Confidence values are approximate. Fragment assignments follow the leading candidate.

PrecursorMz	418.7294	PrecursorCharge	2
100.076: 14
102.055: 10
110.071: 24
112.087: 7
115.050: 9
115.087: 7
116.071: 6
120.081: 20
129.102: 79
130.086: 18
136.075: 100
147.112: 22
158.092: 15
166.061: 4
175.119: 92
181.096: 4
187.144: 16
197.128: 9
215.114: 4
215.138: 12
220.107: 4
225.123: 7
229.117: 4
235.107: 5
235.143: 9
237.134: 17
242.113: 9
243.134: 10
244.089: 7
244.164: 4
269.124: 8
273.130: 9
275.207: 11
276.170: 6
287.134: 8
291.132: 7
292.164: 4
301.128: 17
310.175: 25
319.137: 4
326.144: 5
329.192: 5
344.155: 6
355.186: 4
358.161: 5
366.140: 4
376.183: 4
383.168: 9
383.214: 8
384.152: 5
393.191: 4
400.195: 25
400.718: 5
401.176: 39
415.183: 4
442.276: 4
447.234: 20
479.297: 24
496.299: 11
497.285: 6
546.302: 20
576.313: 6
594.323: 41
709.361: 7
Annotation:
  147.11 y1+ +K
  275.21 y2+ +K
  479.30 y4+ +GF
  594.32 y5+ +D
  243.13 b2+ +[+27.9949]-TL
  358.16 b3+ +D
  415.18 b4+ +G
  129.10 y1-H2O+
  130.09 y1-NH3+
  576.31 y5-H2O+
  225.12 b2-H2O+
  102.06 a1+
  215.14 a2+
  120.08 Imm-F
Possible identities:
1. [+27.9949]-TLDGFKK (85%)
2. other (15%)
Molecular formula: C38H61N9O12
Calculated monoisotopic mass: 835.4440 Da
Precursor mass error: +0.3 ppm
Bond coverage: 5 of 6
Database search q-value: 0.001
Taxon: Homo sapiens
Residues whose order the peaks leave open: T1-L2

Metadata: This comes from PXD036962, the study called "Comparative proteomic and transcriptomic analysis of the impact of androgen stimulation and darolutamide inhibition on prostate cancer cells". Sample species: Homo sapiens. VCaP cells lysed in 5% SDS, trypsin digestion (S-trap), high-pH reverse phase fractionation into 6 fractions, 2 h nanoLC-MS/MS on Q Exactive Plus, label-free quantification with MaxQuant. The sample: strain: VCaP; material: prostate cancer cell line. For digestion, trypsin was used. How were the spectra acquired? On Q Exactive Plus, using HCD.